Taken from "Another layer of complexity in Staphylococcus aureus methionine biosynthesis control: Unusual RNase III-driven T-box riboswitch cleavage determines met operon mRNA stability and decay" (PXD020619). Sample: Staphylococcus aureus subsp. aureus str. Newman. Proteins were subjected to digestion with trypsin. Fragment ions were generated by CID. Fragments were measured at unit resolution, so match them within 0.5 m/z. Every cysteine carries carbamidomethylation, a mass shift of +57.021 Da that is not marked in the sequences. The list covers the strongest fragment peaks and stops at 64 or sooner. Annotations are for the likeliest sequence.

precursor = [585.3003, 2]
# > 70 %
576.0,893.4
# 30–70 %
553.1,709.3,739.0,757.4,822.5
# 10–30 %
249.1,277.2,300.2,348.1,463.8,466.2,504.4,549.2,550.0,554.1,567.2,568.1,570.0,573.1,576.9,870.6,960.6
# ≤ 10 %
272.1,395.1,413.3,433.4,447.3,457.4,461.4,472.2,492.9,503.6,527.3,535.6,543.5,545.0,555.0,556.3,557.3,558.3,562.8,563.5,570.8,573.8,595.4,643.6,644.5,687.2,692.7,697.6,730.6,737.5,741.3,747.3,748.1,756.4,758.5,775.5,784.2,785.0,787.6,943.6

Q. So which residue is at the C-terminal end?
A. K, that is, lysine.

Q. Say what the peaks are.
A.
mz,ion
893.4,y8
576.0,prec-H2O^2
709.3,y6
757.4,b7-H2O
822.5,y7
277.2,b2
249.1,a2
348.1,b3
466.2,y4
558.3,b5-NH3
461.4,b4
447.3,y8^2
395.1,y3
433.4,a4
595.4,y5
775.5,b7

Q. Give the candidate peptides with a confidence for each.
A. {"YLALNEATM[Oxidation]K": "firm, 99%"}

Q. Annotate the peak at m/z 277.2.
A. m/z 277.2 represents b2, namely the first 2 residues (YL), charge 1+.